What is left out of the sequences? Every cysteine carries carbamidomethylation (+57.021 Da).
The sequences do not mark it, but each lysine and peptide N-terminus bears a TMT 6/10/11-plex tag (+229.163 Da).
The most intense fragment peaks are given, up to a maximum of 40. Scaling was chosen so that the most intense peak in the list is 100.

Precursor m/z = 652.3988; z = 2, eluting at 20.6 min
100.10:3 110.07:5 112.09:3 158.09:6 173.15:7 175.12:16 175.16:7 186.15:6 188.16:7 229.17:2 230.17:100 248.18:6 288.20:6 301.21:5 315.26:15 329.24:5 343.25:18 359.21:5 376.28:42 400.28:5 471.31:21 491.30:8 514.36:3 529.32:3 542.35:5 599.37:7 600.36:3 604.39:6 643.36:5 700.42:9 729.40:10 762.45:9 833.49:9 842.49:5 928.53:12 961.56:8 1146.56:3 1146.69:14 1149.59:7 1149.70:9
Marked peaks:
376.28  y1
491.30  y2
604.39  y3
762.45  y5
833.49  y6
961.56  y7
343.25  b1
471.31  b2
542.35  b3
599.37  b4
700.42  b5
928.53  b7
315.26  a1
514.36  a3
230.17  whole tag
Candidate sequences:
#1 IQAGTIDK: 0.99
PTMs: only the fixed ones
Precursor error: -6.3 ppm
Explained intensity: 64%
Bond coverage: 7 of 7
Measured neutral mass: 1302.783 Da
Residues the ladder does not order: none

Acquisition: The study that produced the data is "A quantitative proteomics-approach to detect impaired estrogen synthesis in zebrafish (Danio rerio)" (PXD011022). The biological source of the sample is Danio rerio. The sample: material: testis; time: 21 days exposure. Peptides were generated by digestion with trypsin. Instrument of acquisition: Q Exactive.